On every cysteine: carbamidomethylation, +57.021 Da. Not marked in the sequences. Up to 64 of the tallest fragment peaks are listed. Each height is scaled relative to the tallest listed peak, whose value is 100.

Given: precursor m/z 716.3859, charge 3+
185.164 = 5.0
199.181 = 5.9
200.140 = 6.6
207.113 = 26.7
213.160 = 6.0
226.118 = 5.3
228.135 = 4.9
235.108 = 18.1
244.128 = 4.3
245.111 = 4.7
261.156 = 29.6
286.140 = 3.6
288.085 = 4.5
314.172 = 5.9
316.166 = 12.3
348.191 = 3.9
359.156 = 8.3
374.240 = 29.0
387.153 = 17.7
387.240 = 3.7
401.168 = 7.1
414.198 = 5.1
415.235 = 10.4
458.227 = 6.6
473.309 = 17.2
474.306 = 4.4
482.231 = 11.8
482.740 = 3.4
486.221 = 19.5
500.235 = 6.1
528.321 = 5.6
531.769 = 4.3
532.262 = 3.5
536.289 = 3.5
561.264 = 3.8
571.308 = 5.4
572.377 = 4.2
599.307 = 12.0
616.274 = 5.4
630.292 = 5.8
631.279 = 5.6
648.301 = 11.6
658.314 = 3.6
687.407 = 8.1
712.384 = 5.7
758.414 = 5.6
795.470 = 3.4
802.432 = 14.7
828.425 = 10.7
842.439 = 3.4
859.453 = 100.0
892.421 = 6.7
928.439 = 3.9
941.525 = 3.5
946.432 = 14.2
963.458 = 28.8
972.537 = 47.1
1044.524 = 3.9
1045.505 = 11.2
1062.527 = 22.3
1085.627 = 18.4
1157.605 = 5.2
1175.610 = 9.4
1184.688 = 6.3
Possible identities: {"SFIGNEPFAVLLGDDVVINK": "99%"}
Molecular formula: C99H155N23O30
Monoisotopic mass: 2146.1310 Da
Precursor mass error: +2.3 ppm
Cleavages seen: 14 of 19
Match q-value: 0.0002
From protein: UTP--glucose-1-phosphate uridylyltransferase (galU, B0M983)
Species: Anaerostipes caccae
Measured neutral mass: 2146.136 Da
Residues whose order the peaks leave open: S1-F2, G4-E6, P7-F8, N19-K20
Identified fragments:
859.453	y8+
972.537	y9+
261.156	y2+
374.240	y3+
963.458	b9+
207.113	a2+
1062.527	b10+
1085.627	y10+
235.108	b2+
387.153	internal GDDV
473.309	y4+
802.432	y7+
946.432	b9-NH3+
316.166	internal PFA
648.301	b6+
1045.505	b10-NH3+
415.235	internal PFAV
1175.610	b11+
687.407	y6+
401.168	internal LGDD
892.421	b8+
200.140	internal IN-CO
1184.688	y11+
213.160	internal VL
314.172	internal DVV
630.292	b6-H2O+
528.321	internal PFAVL
631.279	b6-NH3+
1157.605	b11-H2O+
414.198	internal IGNE
185.164	internal VL-CO
228.135	internal IN
288.085	internal GDD
244.128	y2-NH3+
572.377	y5+
348.191	b3+
1044.524	b10-H2O+
286.140	internal LGD

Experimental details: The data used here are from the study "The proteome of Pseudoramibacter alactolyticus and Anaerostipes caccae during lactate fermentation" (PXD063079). Organisms in this study: Anaerostipes caccae and Pseudoramibacter alactolyticus. The enzyme used for digestion was trypsin. Setup: Q Exactive, HCD.